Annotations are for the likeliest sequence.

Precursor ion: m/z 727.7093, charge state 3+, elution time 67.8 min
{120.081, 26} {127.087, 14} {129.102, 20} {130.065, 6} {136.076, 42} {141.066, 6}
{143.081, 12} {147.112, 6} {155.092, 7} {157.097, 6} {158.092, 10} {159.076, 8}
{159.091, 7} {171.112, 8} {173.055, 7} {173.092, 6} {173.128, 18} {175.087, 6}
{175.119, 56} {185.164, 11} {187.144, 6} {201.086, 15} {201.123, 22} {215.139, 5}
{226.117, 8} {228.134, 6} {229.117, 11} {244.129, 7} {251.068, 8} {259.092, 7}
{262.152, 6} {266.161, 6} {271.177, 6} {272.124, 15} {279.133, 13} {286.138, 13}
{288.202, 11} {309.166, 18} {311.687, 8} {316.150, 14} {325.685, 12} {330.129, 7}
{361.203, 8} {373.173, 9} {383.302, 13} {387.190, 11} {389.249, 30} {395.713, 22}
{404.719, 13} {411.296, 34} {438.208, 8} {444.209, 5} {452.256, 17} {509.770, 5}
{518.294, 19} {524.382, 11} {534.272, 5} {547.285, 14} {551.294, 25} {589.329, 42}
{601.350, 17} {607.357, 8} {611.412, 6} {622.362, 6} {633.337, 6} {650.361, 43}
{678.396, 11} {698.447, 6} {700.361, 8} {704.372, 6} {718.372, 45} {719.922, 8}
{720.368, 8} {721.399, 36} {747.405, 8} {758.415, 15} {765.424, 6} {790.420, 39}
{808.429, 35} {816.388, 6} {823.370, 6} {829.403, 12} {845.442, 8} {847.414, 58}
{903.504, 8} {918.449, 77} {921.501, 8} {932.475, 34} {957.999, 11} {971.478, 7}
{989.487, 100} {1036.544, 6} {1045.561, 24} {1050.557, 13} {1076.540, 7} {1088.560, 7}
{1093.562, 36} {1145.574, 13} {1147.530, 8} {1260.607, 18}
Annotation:
175.119 y1 +R
288.202 y2 +L
389.249 y3 +T
518.294 y4 +E
589.329 y5 +A
718.372 y6 +E
847.414 y7 +E
918.449 y8 +A
989.487 y9 +A
1088.560 y10 +V
1145.574 y11 +G
1260.607 y12 +D
309.166 b2 +HK[Carbamyl]
438.208 b3 +E
551.294 b4 +L
650.361 b5 +V
325.685 b5(2+)
721.399 b6 +A
361.203 b6(2+)
808.429 b7 +S
404.719 b7(2+)
1036.544 b9 +ID
1093.562 b10 +G
547.285 b10(2+)
158.092 y1-NH3
271.177 y2-NH3
700.361 y6-H2O
829.403 y7-H2O
971.478 y9-H2O
534.272 b4-NH3
633.337 b5-NH3
704.372 b6-NH3
790.420 b7-H2O
395.713 b7-H2O(2+)
903.504 b8-H2O
452.256 b8-H2O(2+)
509.770 b9-H2O(2+)
1076.540 b10-NH3
622.362 a5
129.102 int. GV-CO
141.066 int. AS-H2O
143.081 int. AA
157.097 int. GV
159.076 int. AS
171.112 int. VA
173.055 int. DG
173.092 int. AE-CO
173.128 int. SI-CO
187.144 int. TL-CO
201.086 int. AE
201.123 int. SI
215.139 int. TL
228.134 int. GVA
229.117 int. ID
259.092 int. EE
272.124 int. DGV
286.138 int. IDG
316.150 int. SID
330.129 int. AEE
373.173 int. SIDG
387.190 int. ASID
Peptide matches:
1) HK[Carbamyl]ELVASIDGVAAEEAETLR	90%
Elemental formula: C92H153N27O34 | Calculated mass: 2180.1073 Da | Share of listed intensity explained: 71% | Bond coverage: 18 of 19 | Order taken from the database: H1-K2

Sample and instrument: The protease here was trypsin.